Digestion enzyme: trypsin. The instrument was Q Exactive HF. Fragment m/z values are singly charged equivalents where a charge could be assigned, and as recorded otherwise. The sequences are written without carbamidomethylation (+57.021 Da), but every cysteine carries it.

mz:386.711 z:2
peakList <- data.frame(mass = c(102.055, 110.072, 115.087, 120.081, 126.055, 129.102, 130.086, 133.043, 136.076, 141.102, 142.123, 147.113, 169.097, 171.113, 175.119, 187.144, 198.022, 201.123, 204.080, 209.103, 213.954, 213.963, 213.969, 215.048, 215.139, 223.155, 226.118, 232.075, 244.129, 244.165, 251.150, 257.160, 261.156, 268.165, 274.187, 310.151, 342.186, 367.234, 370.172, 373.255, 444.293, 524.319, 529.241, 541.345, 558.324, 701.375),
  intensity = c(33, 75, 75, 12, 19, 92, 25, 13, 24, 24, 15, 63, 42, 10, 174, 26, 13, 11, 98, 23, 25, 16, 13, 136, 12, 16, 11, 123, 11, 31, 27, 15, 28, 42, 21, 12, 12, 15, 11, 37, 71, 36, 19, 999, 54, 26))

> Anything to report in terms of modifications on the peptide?
No, none.

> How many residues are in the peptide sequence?
7 residues.

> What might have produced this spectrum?
ACPAVVR (0.99)

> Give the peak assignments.
y1: 175.119
y2: 274.187
y3: 373.255
y4: 444.293
y5: 541.345
y6: 701.375
b2: 232.075
y2-NH3: 257.160
y5-NH3: 524.319
a2: 204.080
internal-PA-CO: 141.102
internal-PA: 169.097
internal-AV: 171.113
internal-PAV: 268.165
internal-PAVV: 367.234
immonium C(cam): 133.043

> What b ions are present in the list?
b2.

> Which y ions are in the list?
y1, y2, y3, y4, y5 and y6.

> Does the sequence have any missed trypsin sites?
Zero.

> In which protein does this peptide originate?
Ras GTPase-activating protein 4 (RASA4, O43374), residues 433 to 439 (not unique: other genes encoding it, 1).